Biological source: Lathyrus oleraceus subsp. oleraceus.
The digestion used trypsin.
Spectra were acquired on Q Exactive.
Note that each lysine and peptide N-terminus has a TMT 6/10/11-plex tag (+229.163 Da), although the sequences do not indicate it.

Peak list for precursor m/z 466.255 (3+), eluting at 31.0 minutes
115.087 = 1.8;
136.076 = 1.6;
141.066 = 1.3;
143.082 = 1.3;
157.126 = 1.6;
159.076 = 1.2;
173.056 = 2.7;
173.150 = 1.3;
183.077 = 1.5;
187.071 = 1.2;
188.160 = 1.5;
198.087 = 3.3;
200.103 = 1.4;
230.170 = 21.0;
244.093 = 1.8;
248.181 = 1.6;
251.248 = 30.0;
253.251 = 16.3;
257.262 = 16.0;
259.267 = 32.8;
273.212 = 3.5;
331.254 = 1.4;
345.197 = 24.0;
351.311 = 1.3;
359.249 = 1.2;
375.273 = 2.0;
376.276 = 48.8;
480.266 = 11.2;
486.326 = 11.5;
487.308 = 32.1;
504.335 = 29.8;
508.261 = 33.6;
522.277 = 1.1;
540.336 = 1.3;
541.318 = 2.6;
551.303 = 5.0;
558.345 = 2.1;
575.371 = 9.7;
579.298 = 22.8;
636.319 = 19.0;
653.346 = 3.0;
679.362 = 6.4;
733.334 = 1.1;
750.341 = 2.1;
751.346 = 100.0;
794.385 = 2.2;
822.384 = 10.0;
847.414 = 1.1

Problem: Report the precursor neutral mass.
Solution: 1395.743 Da, found by subtracting 1.00728 from the m/z and multiplying the difference by 3.

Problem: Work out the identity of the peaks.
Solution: 376.276 [y1], 504.335 [y2], 575.371 [y3], 345.197 [b1], 508.261 [b2], 579.298 [b3], 636.319 [b4], 751.346 [b5], 822.384 [b6], 359.249 [y1-NH3], 486.326 [y2-H2O], 487.308 [y2-NH3], 558.345 [y3-NH3], 733.334 [b5-H2O], 480.266 [a2], 551.303 [a3], 794.385 [a6], 115.087 [int AA-CO], 143.082 [int AA], 159.076 [int DA-CO], 173.056 [int GD], 187.071 [int DA], 200.103 [int AQ], 244.093 [int AGD], 136.076 [imm(Y)], 230.170 [tag ion]

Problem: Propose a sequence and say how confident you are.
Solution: DYAGDAAQK
Match confidence: near certain

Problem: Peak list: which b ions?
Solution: b1, b2, b3, b4, b5 and b6.

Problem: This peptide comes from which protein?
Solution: Uncharacterized protein (KIW84_040763, A0A9D5AKI1, Pisum sativum), residues 361 to 369.